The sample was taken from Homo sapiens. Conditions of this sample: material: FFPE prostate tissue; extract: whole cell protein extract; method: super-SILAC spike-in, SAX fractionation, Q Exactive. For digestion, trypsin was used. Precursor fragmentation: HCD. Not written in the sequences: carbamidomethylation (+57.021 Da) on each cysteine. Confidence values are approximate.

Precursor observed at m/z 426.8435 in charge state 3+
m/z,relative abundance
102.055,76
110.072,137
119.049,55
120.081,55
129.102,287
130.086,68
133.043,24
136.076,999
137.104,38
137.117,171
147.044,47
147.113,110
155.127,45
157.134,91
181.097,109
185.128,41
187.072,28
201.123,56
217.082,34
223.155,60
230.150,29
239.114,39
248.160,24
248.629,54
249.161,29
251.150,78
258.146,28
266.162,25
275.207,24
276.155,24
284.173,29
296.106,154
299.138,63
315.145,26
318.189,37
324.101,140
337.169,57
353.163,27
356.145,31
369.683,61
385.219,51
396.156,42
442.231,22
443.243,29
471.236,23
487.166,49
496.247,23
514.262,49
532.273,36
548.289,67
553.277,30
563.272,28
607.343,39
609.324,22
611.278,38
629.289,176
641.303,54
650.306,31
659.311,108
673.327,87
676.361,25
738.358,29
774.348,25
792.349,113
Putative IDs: {"YCYYN(+0.98)ETHK": "99%"}
Modifications: deamidation on N5
Molecular formula: C57H75N13O19S
Precursor error: +5.0 ppm
Source protein: RNA cytidine acetyltransferase (NAT10, Q9H0A0)
Residues: 104-112
Organism: Homo sapiens
Neutral mass: 1277.509 Da
Fragment assignments:
* 147.11 = y1
* 284.17 = y2
* 385.22 = y3
* 514.26 = y4
* 629.29 = y5
* 315.15 = y5 2+
* 792.35 = y6
* 324.10 = b2
* 487.17 = b3
* 129.10 = y1-H2O
* 130.09 = y1-NH3
* 266.16 = y2-H2O
* 496.25 = y4-H2O
* 248.63 = y4-H2O 2+
* 611.28 = y5-H2O
* 774.35 = y6-H2O
* 296.11 = a2
* 239.11 = int TH
* 102.06 = E immonium
* 110.07 = H immonium
* 133.04 = C(cam) immonium
* 136.08 = Y immonium